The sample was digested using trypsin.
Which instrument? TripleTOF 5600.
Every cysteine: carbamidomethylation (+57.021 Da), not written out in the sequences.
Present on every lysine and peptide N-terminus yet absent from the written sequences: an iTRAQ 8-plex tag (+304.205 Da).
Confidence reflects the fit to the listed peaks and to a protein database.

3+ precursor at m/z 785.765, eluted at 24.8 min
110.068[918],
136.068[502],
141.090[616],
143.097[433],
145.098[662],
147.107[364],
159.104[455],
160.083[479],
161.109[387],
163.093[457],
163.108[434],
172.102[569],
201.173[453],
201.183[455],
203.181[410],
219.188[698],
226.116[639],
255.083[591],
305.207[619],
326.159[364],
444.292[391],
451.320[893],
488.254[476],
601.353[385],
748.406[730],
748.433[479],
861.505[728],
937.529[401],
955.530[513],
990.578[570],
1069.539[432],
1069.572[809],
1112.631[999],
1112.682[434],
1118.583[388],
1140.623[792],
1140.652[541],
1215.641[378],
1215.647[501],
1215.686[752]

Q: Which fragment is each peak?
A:
- 488.254: y4
- 601.353: y5 +I
- 748.406: y6 +F
- 861.505: y7 +I
- 1118.583: y9 +QE
- 1215.647: y10 +P
- 955.530: b5
- 1069.572: b6 +N
- 1140.623: b7 +A
- 937.529: b5-H2O

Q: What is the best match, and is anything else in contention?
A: RPFYSNAPQEIFIQQGR (confidence 0.99)

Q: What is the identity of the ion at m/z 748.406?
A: That peak, m/z 748.406, is y6: the last 6 residues (FIQQGR), charge 1+.

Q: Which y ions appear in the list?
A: y4, y5, y6, y7, y9 and y10.

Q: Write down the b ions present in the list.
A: b5, b6 and b7.